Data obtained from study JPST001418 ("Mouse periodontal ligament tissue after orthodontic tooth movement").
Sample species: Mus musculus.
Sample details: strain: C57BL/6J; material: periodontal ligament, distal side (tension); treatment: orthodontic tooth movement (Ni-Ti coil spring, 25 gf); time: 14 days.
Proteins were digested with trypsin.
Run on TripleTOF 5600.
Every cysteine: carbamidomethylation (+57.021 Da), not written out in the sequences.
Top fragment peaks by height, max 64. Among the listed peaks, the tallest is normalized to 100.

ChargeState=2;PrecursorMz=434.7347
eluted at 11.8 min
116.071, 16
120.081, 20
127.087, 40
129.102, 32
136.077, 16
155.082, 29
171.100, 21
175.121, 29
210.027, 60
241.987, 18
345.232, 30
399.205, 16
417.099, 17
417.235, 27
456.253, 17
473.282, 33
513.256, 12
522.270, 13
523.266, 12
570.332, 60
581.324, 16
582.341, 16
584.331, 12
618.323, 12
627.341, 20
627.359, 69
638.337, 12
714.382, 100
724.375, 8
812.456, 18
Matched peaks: y1+ at 175.121; y4+ at 473.282; y5+ at 570.332; y6+ at 627.359; y7+ at 714.382; b2+ at 155.082; y4-NH3+ at 456.253; a2+ at 127.087
Candidate sequences:
- GPSGPQGIR - 0.99
PTMs: none; Chemical formula: C36H61N13O12; Calculated monoisotopic mass: 867.4563 Da; Precursor error: -1.6 ppm; Matched intensity: 47%; Bond coverage: 5 of 8; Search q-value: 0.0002; From protein: Collagen alpha-2(I) chain (Col1a2, Q01149); Neutral mass: 867.455 Da; Order taken from the database: G1-P2, Q6-I8